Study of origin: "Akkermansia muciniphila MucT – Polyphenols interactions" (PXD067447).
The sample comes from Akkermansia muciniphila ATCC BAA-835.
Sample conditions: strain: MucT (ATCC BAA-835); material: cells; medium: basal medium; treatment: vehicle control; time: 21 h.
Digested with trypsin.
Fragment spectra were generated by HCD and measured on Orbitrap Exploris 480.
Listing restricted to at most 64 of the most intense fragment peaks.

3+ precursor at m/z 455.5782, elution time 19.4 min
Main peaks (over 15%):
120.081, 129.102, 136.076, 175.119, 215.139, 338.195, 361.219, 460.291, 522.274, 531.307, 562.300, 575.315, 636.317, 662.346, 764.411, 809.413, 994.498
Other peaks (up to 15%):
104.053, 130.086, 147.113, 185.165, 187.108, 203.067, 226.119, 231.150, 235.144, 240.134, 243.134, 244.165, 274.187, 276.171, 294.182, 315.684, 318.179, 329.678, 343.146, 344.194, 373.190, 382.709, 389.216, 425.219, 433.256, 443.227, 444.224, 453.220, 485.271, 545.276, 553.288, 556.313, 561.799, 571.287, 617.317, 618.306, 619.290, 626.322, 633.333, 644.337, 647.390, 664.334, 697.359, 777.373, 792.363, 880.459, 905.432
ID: IEKNAFSDVSVR (prob. 0.99)
Elemental formula: C59H97N17O20; Monoisotopic mass: 1363.7096 Da; Mass error: +2.3 ppm; Bonds covered: 11 of 11; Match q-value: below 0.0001; Protein match: Metal dependent phosphohydrolase (Amuc_0264, B2UMF8); Protein positions: 524-535; Protein's organism: Akkermansia muciniphila; Observed mass: 1363.713 Da; Order not shown by the fragments: none
Fragment ions: y6 662.346, F immonium 120.081, y3 361.219, y4 460.291, y5 575.315, y9 994.498, y1 175.119, y7 809.413, a2 215.139, y10++ 561.799, y8 880.459, y11-H2O++ 617.317, b8 905.432, b2 243.134, b5 556.313, internal VS 187.108, y6-H2O 644.337, y2 274.187, y11++ 626.322, y10-NH3++ 553.288, y3-NH3 344.194, b4 485.271, internal SD 203.067, b8++ 453.220, internal EKNA 443.227
Likely interfering peptide: FKNPMFK, charge 2, m/z 456.24; its peaks: y1 147.113, b2 276.171, y2 294.182, y3 425.219, y4 522.274, b5 618.306, y5 636.317, y6 764.411